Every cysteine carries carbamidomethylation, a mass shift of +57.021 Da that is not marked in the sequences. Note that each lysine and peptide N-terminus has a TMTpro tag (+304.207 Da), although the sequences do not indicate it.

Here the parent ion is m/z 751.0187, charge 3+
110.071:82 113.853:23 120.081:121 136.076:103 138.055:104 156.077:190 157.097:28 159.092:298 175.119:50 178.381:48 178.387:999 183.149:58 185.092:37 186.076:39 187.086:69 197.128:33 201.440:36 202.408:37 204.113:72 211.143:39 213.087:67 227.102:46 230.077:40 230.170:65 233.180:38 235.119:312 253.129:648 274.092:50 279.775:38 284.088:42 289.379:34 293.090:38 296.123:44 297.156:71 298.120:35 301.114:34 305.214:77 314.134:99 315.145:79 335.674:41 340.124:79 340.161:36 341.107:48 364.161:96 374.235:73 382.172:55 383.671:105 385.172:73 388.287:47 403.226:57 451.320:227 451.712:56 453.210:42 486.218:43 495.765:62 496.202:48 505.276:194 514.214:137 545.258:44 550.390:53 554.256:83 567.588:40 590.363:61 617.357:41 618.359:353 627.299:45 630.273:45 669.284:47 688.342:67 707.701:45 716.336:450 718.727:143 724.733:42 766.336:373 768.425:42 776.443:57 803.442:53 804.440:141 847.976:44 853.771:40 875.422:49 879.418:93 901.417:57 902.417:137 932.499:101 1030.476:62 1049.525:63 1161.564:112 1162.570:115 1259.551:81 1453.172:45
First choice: S[+79.9663]MLWQGDGLLPDTAEPH, 99%
Modifications: phosphorylation on S1
Molecular formula: C90[13C]7H149N22[15N]2O33PS
Calculated mass: 2250.0353 Da
Cleavages seen: 13 of 16
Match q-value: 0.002
From protein: ARF GTPase-activating protein GIT2 (Git2, Q9JLQ2)
Location: 563-579
Neutral mass: 2250.034 Da
Order not shown by the fragments: S1-L3, G6-D7
Labelled peaks: imm(H) (110.071); y1 (156.077); imm(W) (159.092); int(LP-CO) (183.149); int(PD-CO) (185.092); int(LP) (211.143); int(PD) (213.087); int(EP) (227.102); int(GDG) (230.077); y2-H2O (235.119); y2 (253.129); int(PDT-H2O) (296.123); int(QGD) (301.114); tag ion (305.214); int(PDT) (314.134); int(WQ) (315.145); y3-H2O (364.161); y3 (382.172); y7++ (383.671); int(PDTA) (385.172); y4 (453.210); b2-H3PO4 (505.276); int(PDTAE) (514.214); y5 (554.256); b3-H3PO4 (618.359); y6 (669.284); a3 (688.342); b3 (716.336); y7 (766.336); b4-H3PO4 (804.440); y8 (879.418); b4 (902.417); b5-H3PO4 (932.499); b5 (1030.476); y10 (1049.525); b8-H3PO4 (1161.564); b8-H3PO4 13C (1162.570); b8 (1259.551)

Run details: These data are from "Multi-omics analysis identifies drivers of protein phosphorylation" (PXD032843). This one is from Mus musculus. Conditions of this sample: strain: Collaborative Cross strains (mixed in multiplex); material: kidney; treatment: fasted 6 hours; extract: Fe-NTA phosphopeptide enrichment; multiplexed samples: male and female mice of 58 Collaborative Cross strains plus pooled reference. Peptides were generated by digestion with trypsin. Frag. method: HCD.